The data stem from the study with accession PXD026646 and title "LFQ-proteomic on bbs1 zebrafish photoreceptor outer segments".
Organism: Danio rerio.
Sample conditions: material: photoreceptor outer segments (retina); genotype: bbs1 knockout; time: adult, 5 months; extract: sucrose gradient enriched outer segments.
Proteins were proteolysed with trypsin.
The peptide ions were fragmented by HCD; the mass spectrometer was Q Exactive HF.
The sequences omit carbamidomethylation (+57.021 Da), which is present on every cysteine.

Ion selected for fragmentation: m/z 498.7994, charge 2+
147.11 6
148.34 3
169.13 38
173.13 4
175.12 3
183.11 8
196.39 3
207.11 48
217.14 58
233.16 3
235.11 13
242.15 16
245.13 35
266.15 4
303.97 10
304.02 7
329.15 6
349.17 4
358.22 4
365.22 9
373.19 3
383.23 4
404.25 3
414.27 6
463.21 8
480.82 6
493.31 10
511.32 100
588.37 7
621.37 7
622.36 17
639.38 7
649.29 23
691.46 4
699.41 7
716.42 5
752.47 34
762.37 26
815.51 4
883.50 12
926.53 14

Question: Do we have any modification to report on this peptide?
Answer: Modifications to report: none.

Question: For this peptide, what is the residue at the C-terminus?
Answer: Lysine, written K.

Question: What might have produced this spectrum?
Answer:
1) IMLQPPAVK, very high

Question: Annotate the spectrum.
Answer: 147.11 y1, 414.27 y4, 511.32 y5, 639.38 y6, 752.47 y7, 883.50 y8, 245.13 b2, 358.22 b3, 622.36 y6-NH3, 217.14 a2, 242.15 LQ internal, 266.15 PPA internal, 365.22 PPAV internal, 373.19 MLQ internal

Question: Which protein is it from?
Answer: Transporter (slc6a1a, F1QUY7), residues 568 to 576.

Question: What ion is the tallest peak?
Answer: At m/z 511.32: y5, corresponding to the last 5 residues (PPAVK), charge 1+.

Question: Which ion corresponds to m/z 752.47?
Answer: m/z: 752.47 | Ion: y7 | Description: the last 7 residues (LQPPAVK), charge 1+

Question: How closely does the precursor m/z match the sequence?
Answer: Computed m/z 498.7992, giving +0.5 ppm error.